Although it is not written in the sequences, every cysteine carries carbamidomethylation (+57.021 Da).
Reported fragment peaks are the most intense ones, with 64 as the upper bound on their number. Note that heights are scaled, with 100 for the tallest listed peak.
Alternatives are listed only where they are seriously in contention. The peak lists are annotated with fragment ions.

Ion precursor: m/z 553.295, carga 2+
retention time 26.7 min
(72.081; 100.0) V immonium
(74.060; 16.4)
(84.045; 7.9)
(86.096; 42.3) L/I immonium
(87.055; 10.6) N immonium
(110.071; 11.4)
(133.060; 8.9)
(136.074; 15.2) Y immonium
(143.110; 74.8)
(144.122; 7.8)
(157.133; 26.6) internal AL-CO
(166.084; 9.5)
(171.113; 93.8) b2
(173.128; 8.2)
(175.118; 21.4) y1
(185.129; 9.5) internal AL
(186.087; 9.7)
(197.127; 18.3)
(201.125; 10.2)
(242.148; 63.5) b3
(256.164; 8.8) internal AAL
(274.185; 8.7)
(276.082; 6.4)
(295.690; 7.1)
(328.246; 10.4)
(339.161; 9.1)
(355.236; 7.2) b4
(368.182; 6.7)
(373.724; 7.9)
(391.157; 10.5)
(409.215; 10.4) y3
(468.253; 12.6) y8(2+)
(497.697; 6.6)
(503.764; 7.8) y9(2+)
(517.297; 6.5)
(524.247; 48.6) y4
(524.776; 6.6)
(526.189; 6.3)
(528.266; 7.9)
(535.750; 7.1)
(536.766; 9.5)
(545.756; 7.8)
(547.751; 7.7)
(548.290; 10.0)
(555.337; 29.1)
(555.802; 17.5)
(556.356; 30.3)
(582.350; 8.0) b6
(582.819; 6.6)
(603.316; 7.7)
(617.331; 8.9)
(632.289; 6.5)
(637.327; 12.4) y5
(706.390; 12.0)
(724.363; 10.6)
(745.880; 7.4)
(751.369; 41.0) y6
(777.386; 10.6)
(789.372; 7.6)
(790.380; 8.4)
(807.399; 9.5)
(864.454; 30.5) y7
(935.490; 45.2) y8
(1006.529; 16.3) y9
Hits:
  VAALNIDAYR | 45%
  VAALNLDAYR | 45%
These differ only by I and L, which have the same mass.

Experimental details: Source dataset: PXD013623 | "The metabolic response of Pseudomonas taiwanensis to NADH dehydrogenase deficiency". Species of origin: Pseudomonas taiwanensis. Conditions of this sample: strain: VLB120; material: cells. Cleaved with trypsin. Run on 6550 iFunnel Q-TOF LC/MS.